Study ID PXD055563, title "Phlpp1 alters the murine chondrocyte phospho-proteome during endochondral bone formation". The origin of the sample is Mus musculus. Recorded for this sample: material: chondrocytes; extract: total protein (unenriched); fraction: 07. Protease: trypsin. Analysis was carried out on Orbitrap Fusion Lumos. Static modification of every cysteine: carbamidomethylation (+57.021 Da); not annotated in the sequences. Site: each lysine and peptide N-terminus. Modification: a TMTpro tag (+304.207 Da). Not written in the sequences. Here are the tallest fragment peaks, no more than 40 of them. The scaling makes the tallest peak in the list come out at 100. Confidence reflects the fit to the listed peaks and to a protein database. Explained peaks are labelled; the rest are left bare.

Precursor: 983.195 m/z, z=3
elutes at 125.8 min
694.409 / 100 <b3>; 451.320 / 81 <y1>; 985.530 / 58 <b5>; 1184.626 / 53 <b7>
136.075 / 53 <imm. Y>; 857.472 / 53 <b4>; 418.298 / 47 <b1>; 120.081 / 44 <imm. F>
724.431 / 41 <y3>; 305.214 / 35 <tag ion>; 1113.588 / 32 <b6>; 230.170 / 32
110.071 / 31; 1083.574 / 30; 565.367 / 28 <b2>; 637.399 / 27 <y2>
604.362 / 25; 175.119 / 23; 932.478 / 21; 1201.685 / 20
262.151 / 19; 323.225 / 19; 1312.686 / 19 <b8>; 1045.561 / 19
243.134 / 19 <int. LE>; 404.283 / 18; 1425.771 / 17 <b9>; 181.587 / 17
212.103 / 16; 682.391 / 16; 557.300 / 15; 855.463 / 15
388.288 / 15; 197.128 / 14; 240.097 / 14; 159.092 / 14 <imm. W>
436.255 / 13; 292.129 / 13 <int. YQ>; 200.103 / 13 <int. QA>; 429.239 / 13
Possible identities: {"LFEYQQAQLEAEIENLSWK": "very strong"}
Explained intensity: 65% | Backbone bonds with an ion: 12 of 18 | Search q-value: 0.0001 | Protein: E3 ubiquitin-protein ligase ARIH2 (Arih2, Q9Z1K6)